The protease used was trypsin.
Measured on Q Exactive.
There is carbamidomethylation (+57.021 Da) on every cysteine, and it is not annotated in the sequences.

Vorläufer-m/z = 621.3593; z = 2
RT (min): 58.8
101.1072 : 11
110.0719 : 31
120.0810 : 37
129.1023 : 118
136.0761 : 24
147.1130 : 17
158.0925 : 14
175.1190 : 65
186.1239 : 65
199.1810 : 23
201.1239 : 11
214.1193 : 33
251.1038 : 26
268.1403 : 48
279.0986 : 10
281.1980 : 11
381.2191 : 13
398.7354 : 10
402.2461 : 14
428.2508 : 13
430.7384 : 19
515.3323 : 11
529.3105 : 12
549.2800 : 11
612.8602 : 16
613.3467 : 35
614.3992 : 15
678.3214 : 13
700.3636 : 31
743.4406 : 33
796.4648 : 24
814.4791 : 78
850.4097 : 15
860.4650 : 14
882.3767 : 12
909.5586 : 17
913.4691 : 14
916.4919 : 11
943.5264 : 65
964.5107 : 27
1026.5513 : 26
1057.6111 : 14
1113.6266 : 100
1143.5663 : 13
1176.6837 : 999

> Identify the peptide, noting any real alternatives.
KGIEAEVINLR [probable, 90%]

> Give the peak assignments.
1113.63: y10; 814.48: y7; 186.12: b2; 943.53: y8; 175.12: y1; 743.44: y6; 796.46: y7-H2O; 614.40: y5; 158.09: y1-NH3; 402.25: y3; 428.25: b4; 281.20: b3-H2O; 515.33: y4; 101.11: a1; 398.74: y7-H2O^2+